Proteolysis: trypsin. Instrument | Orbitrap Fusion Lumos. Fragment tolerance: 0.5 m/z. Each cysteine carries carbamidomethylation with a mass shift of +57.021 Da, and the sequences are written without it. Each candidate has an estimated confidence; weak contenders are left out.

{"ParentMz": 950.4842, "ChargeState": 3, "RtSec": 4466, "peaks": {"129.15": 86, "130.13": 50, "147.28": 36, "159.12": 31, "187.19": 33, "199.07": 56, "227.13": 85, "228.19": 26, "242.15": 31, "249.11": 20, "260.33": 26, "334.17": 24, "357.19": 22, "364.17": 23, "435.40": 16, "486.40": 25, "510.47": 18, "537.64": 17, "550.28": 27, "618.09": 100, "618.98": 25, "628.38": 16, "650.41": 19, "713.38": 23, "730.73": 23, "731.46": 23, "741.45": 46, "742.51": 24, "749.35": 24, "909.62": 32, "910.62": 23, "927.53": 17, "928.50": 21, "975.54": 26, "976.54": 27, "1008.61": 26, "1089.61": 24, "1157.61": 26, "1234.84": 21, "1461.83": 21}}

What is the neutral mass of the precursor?
In daltons, 2848.431, from (m/z − 1.00728) × 3.

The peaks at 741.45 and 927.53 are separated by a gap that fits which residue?
Subtraction gives 186.08, which matches the residue mass of tryptophan (W) (186.08).

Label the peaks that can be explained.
[(129.15, "y1-H2O"), (147.28, "y1"), (159.12, "W immonium"), (187.19, "y3(2+)"), (242.15, "b2"), (260.33, "y2"), (486.40, "y4"), (537.64, "b9(2+)"), (618.09, "y11(2+)"), (628.38, "b6"), (713.38, "a7"), (730.73, "y13(2+)"), (741.45, "b7"), (742.51, "b7 13C"), (909.62, "y8"), (910.62, "y8 13C"), (927.53, "b8"), (1008.61, "y9"), (1157.61, "b10-H2O"), (1234.84, "y11")]

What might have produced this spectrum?
LKAEEGIWM(+15.99)TDVPEPEVGHNDLLIK
Conf.: confident, 99%

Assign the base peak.
At m/z 618.09: y11(2+), corresponding to the last 11 residues (PEVGHNDLLIK), charge 2+.

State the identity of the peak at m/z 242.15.
The signal at m/z 242.15 is annotated b2: the first 2 residues (LK), charge 1+.

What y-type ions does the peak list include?
y1, y2, y3, y4, y8, y9, y11 and y13.